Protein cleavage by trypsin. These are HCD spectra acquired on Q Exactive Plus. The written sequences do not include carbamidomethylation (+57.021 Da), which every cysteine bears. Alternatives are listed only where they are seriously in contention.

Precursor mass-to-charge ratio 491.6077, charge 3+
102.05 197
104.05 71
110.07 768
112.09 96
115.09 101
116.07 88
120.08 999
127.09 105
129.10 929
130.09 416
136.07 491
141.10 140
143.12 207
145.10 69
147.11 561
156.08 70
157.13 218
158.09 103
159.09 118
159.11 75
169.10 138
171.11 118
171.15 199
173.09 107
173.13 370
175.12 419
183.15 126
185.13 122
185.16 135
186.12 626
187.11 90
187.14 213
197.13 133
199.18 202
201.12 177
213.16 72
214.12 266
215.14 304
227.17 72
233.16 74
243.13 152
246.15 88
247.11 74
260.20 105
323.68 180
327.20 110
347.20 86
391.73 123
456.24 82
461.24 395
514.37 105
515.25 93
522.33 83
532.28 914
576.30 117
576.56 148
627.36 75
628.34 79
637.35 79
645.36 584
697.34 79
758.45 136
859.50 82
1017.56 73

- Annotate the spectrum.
  y1 +R = 175.12, y2 +A = 246.15, y3 +T = 347.20, y4 +N = 461.24, y5 +A = 532.28, y6 +L = 645.36, y7 +L = 758.45, y8 +T = 859.50, y10 +SA = 1017.56, b2 +NV = 214.12, b3 +L = 327.20, b4 +E = 456.24, y1-NH3 = 158.09, y5-NH3 = 515.25, y6-H2O = 627.36, y6-NH3 = 628.34, b7-H2O = 697.34, a2 = 186.12, imm. E = 102.05, imm. R-NH3 = 112.09

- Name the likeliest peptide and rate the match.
  * NVLESATLLANTAR (prob. 99%)

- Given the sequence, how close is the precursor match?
  m/z (calc) = 491.6071; error = +1.2 ppm.

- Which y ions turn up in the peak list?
  y1, y2, y3, y4, y5, y6, y7, y8 and y10.

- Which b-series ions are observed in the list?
  b2, b3 and b4.

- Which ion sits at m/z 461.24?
  The signal at m/z 461.24 is annotated y4: the last 4 residues (NTAR), charge 1+.